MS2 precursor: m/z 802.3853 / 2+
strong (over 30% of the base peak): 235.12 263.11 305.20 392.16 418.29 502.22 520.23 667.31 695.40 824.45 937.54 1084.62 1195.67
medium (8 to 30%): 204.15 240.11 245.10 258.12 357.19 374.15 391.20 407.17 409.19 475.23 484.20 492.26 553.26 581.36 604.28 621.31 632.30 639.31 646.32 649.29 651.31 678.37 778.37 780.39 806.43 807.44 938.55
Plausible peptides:
  [+27.9949]-SFEQFLENYLTGK [85%]
Elemental formula: C74H106N16O24; Precursor error: -0.3 ppm; Bond coverage: 10 of 12; Neutral mass: 1602.756 Da; Stretches of unproven order: S1-F2, G12-K13
Annotated peaks: 204.15 [y2] | 235.12 [a2] | 245.10 [b2-H2O] | 263.11 [b2] | 305.20 [y3] | 374.15 [b3-H2O] | 392.16 [b3] | 418.29 [y4] | 492.26 [a4] | 502.22 [b4-H2O] | 520.23 [b4] | 581.36 [y5] | 639.31 [a5] | 649.29 [b5-H2O] | 667.31 [b5] | 678.37 [y6-NH3] | 695.40 [y6] | 780.39 [b6] | 806.43 [y7-H2O] | 824.45 [y7] | 937.54 [y8] | 938.55 [y8 M+1] | 1084.62 [y9]

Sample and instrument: The sample was prepared from Sparus aurata. Experimental condition: material: liver (pool of three fish); time: t1 (end of 4-week cooling to 11 °C); medium: experimental feed formulation; setting: recirculating aquaculture system tanks; extract: urea/thiourea/CHAPS protein extract, filter-aided tryptic digest. The proteins underwent trypsin digestion. Which instrument? Q-Tof Ultima. Fragment masses are of low resolution, good to about 0.5 m/z.